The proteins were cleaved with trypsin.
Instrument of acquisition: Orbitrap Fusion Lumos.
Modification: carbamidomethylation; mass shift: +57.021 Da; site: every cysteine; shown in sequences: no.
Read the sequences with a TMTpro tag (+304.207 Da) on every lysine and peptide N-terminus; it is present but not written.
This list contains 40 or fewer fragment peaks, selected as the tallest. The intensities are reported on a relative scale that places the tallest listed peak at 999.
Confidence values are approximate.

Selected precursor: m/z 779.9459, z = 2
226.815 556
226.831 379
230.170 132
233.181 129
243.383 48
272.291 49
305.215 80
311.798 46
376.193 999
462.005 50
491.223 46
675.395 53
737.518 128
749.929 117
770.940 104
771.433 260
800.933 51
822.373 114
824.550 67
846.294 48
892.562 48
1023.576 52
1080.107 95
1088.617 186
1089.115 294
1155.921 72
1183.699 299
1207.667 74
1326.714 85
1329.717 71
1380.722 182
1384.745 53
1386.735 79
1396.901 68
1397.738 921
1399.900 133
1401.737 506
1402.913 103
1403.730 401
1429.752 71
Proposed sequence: KSPFDSGGR - 99%
Chemical formula: C56[13C]14H113N15[15N]4O20; Error: +0.8 ppm; Explained intensity: 29%; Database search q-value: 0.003; Stretches of unproven order: P3-F4, S6-R9
What each peak is: 305.215 [intact tag], 376.193 [y4], 491.223 [y5], 737.518 [b1], 770.940 [precursor-H2O(2+)], 771.433 [precursor-NH3(2+)], 822.373 [y8], 824.550 [b2], 1183.699 [b5]